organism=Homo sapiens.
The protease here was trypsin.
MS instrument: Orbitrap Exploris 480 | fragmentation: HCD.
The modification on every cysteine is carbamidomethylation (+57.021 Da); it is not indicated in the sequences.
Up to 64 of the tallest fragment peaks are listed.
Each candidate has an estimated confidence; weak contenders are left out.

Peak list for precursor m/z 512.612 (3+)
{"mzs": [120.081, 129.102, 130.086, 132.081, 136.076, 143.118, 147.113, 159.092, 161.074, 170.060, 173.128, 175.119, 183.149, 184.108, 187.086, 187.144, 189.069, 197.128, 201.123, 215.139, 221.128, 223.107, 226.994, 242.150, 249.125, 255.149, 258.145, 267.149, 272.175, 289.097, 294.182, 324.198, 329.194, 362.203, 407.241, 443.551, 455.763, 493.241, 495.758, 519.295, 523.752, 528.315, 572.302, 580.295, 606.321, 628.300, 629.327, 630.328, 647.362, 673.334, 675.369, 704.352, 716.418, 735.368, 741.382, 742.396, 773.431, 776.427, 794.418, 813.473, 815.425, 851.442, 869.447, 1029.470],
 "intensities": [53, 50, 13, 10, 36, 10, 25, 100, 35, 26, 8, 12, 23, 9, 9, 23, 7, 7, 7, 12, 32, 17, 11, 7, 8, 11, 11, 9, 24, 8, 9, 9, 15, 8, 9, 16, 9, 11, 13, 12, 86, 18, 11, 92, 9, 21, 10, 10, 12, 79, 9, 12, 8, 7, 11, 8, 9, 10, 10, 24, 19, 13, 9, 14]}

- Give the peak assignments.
  y1 147.113, y4 519.295, y6 794.418, y7 851.442, b2 215.139, b5 572.302, y1-H2O 129.102, y1-NH3 130.086, y2-NH3 258.145, y5-NH3 630.328, b2-H2O 197.128, a2 187.144, Imm-F 120.081

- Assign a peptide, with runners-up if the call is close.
  LTDKNLGFQMLQK, almost certain, 99%

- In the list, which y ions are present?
  y1, y4, y6 and y7.

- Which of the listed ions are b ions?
  b2 and b5.